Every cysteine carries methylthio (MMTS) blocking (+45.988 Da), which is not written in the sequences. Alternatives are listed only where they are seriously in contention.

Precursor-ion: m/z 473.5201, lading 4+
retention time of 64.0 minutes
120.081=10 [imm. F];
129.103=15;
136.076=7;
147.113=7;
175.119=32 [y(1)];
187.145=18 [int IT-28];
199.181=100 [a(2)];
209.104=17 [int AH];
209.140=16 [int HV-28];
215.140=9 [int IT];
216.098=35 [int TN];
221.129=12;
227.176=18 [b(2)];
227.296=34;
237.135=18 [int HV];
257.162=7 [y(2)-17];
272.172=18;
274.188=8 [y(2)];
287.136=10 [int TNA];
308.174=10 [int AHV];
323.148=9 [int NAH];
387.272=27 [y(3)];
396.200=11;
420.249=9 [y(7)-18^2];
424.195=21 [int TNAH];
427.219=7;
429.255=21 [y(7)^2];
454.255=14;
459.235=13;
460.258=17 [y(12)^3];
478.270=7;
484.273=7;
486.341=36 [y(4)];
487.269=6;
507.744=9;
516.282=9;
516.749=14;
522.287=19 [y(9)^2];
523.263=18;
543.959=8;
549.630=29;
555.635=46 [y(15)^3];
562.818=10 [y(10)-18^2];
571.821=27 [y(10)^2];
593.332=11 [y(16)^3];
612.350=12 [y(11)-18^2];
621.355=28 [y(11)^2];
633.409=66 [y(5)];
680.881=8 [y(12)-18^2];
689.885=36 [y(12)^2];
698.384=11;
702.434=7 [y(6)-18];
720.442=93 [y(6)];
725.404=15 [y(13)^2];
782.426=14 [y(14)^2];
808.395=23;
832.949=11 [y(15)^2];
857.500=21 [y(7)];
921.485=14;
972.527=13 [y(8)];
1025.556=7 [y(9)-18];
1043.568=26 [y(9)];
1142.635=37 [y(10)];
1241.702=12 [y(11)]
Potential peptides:
1. IITNAHVVADHSFVLVR (prob. 0.99)
Mods: none | Chemical formula: C86H139N25O23 | Matched intensity: 77% | Backbone bonds with an ion: 16 of 16 | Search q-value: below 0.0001 | Precursor neutral mass: 1890.051 Da | Stretches of unproven order: none

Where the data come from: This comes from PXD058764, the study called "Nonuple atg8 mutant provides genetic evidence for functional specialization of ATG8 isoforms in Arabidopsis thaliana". Sampled organism(s): Arabidopsis thaliana. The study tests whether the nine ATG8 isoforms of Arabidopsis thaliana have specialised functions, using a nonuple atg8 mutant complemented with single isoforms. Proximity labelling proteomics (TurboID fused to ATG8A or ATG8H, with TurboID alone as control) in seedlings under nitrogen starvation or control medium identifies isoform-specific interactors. Experimental condition: strain: Col-0; material: seedlings, 7-day-old; extract: streptavidin pull-down of biotinylated proteins, on-bead trypsin digest. Enzymatic digestion was performed using trypsin. Spectra were acquired by HCD fragmentation; the instrument was Orbitrap Exploris 480.